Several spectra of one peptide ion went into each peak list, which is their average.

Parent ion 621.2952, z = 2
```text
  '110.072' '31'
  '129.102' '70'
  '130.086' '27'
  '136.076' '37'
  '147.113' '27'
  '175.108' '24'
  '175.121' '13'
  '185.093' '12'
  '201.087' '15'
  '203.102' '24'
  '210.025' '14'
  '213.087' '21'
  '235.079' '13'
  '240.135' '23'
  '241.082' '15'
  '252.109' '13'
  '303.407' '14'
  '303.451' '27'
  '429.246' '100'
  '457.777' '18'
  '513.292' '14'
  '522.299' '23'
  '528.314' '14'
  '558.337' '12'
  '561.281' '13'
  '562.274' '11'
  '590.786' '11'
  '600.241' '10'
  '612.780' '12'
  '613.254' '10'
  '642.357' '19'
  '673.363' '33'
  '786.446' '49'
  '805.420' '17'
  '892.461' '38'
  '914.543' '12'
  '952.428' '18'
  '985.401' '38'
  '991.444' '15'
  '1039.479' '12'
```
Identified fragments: y1-H2O 129.102, y1-NH3 130.086, imm Y 136.076, y1 147.113, a2 175.108, b2-H2O 185.093, b2 203.102, internal M[Oxidation]S 235.079, y4 429.246, y5 528.314, precursor-NH3++ 612.780, y6 642.357, y7 805.420, y9 1039.479
First choice: TTM[Oxidation]SYNVPNAK, 99%
Modified residues: oxidation on M3; Chemical formula: C52H84N14O19S; Theoretical neutral mass: 1240.5758 Da; Explained intensity: 44%; Stretches of unproven order: M3-S4, P8-A10

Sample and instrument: Organism: Escherichia coli. Ions fragmented via HCD.